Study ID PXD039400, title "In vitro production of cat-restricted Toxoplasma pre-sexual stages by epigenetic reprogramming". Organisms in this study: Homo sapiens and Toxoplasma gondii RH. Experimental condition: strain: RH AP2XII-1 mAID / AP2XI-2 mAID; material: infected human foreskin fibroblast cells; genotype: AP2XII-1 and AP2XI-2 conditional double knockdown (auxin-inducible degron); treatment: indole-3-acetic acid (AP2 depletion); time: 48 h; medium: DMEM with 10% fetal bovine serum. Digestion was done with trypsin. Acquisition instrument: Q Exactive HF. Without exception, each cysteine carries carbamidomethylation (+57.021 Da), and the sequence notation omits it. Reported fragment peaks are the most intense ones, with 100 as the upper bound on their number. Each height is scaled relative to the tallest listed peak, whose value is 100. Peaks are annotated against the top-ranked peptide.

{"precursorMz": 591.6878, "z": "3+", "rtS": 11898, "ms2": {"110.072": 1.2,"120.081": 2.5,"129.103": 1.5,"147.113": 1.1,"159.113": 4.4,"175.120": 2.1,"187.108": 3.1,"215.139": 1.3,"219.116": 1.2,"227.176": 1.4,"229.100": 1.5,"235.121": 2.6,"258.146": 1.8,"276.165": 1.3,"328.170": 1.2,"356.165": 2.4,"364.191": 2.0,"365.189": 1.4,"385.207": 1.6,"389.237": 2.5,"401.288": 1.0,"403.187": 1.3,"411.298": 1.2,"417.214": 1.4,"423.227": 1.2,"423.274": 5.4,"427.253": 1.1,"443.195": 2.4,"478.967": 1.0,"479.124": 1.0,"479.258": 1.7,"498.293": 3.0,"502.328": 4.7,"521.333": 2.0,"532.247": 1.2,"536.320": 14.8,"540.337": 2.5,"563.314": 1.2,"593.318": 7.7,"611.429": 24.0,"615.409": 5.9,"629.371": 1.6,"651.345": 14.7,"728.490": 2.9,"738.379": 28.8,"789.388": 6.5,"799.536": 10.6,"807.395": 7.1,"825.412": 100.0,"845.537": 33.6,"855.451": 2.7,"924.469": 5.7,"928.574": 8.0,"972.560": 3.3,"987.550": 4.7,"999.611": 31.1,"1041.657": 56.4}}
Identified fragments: y1 +R 175.120; y3 +II 401.288; y5 +PI 611.429; y7 +PH 845.537; y7++ 423.274; y9 +PV 1041.657; y9++ 521.333; b4-CH4SO 385.207; immonium H 110.072
What it could be:
1. TTM(ox)VGLLPVPHPIIIR (90%)
Mods: oxidation on M3 | Chemical formula: C82H141N21O20S | Cleavages seen: 5 of 15 | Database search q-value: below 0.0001 | Protein match: High-temperature-induced dauer-formation protein (BN1205_061890, B9Q786) | Stretches of unproven order: T1-L7, P8-V9, P10-H11, P12-I13